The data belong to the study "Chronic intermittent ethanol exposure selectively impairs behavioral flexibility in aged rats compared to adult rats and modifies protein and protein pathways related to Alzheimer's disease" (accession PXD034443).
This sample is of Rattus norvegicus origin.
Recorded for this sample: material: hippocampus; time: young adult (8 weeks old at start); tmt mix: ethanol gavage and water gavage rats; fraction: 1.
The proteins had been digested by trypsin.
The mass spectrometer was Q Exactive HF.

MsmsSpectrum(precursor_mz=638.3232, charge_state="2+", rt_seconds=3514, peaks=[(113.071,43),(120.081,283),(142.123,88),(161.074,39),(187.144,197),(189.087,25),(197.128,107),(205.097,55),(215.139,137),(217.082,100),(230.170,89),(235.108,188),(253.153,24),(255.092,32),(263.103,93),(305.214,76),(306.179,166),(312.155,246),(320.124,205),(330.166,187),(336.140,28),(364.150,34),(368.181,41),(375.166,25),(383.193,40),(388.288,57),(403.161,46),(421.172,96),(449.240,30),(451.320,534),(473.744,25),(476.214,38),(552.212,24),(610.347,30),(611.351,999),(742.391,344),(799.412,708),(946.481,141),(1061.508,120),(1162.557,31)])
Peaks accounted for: 451.32 -> y(1) +K(tmtpro) | 611.35 -> y(2) +C(cam) | 742.39 -> y(3) +M | 799.41 -> y(4) +G | 946.48 -> y(5) +F | 473.74 -> y(5)++ | 1061.51 -> y(6) +D | 1162.56 -> y(7) +T | 215.14 -> b(2) +IT | 330.17 -> b(3) +D | 197.13 -> b(2)-H2O | 312.16 -> b(3)-H2O | 187.14 -> a(2) | 189.09 -> int TD-CO | 205.10 -> int FG | 217.08 -> int TD | 235.11 -> int DF-CO | 263.10 -> int DF | 320.12 -> int DFG | 336.14 -> int FGM | 364.15 -> int TDF | 421.17 -> int TDFG | 120.08 -> Imm-F | 305.21 -> cleaved tag
Peptide: ITDFGMC(cam)K(tmtpro) - 99%
Calculated mass: 1274.6324 Da | Protein's organism: Rattus norvegicus | Residues the ladder does not order: none